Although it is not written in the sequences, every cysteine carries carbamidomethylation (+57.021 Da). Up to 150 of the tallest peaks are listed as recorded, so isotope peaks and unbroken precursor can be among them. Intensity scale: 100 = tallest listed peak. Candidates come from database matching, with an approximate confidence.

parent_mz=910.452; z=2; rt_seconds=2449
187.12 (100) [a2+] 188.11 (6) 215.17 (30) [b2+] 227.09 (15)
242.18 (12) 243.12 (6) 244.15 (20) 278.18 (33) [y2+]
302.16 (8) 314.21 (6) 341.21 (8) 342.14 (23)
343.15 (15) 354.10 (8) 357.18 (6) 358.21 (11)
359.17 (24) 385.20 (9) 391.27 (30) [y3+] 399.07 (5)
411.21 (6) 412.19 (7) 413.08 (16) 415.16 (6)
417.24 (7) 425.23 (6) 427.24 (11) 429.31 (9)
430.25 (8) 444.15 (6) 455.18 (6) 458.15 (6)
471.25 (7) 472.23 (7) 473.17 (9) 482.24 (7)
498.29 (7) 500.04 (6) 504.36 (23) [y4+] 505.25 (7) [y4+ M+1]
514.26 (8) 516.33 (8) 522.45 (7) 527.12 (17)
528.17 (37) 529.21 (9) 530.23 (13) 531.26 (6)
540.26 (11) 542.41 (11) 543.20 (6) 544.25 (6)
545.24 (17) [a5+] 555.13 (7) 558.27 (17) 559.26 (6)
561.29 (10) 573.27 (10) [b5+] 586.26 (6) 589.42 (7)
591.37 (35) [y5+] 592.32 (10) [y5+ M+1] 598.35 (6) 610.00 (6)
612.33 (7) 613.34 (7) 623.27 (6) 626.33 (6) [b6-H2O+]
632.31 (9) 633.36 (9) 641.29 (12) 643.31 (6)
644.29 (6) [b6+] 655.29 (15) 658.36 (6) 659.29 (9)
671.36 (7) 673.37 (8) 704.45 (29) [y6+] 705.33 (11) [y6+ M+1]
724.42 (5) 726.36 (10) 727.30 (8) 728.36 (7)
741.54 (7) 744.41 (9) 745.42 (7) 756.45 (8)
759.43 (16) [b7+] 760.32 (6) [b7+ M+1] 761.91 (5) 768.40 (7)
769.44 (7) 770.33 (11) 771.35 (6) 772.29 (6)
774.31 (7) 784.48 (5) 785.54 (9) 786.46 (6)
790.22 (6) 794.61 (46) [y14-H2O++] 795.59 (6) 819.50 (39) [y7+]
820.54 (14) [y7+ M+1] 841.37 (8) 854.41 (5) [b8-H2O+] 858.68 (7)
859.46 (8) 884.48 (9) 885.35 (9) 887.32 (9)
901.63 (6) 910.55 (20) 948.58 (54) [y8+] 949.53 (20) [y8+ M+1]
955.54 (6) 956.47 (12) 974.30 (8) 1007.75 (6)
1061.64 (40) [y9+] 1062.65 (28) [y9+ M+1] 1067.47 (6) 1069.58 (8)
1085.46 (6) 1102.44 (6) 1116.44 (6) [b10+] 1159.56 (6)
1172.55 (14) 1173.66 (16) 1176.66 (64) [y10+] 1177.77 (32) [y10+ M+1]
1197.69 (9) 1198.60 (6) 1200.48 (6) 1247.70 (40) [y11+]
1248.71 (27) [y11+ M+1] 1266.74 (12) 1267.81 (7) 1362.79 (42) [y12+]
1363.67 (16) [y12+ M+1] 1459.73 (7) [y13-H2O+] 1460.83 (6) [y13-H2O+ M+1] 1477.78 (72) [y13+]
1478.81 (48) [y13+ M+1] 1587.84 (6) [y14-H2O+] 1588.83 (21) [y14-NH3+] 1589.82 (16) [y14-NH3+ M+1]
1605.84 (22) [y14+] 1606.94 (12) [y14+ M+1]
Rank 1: TLQDDADLEDLSLIMK - 99%
Calculated monoisotopic mass: 1818.8921 Da
Bond coverage: 13 of 15
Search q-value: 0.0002
Neutral mass: 1818.889 Da
Order not shown by the fragments: T1-L2, M15-K16

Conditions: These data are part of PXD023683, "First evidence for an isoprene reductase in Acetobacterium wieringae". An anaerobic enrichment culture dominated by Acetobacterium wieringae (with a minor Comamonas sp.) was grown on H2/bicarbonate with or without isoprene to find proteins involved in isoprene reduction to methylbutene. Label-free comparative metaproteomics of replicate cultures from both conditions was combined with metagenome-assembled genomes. Conditions of this sample: organism: enrichment culture (Acetobacterium wieringae and Comamonas sp.); material: cells; medium: H2/bicarbonate minimal medium; treatment: isoprene; time: 10 days. Proteins were proteolysed with trypsin. Spectra were recorded on Orbitrap Fusion Lumos using HCD fragmentation. MS2 resolution: low (0.5 m/z tolerance).